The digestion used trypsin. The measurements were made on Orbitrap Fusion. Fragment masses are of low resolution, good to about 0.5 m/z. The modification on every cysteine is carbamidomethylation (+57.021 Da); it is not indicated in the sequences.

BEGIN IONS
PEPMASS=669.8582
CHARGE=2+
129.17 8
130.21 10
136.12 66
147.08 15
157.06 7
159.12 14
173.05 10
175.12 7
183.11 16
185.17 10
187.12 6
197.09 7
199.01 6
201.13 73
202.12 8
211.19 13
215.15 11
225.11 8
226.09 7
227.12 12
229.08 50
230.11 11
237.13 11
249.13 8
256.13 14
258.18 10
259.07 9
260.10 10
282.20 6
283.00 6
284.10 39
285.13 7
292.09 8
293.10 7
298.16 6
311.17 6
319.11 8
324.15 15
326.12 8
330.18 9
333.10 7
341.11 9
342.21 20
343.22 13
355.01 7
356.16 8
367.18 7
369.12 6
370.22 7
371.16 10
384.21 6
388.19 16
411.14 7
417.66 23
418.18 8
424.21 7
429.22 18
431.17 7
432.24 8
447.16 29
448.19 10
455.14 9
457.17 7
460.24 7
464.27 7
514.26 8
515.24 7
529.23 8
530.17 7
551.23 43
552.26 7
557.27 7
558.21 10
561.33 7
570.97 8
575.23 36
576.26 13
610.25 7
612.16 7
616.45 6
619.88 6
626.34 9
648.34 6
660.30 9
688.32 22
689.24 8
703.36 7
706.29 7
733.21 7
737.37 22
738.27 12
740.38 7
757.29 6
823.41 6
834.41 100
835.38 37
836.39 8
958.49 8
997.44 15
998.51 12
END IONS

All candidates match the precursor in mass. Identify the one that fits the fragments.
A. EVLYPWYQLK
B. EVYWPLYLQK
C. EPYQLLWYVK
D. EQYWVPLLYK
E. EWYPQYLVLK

Result: A, EVLYPWYQLK. How many b and y ions does each candidate match? 11 for A, 5 for B, 5 for C, 5 for D and 4 for E.

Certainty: 0.99
Annotation: y1-H2O 129.17, immonium Y 136.12, y1 147.08, immonium W 159.12, a2 201.13, b2 229.08, y2 260.10, b3-H2O 324.15, b3 342.21, y3-H2O 370.22, y3-NH3 371.16, y3 388.19, y6++ 417.66, y4 551.23, y4 13C 552.26, y5 737.37, y5 13C 738.27, y6 834.41, y6 13C 835.38, y7 997.44, y7 13C 998.51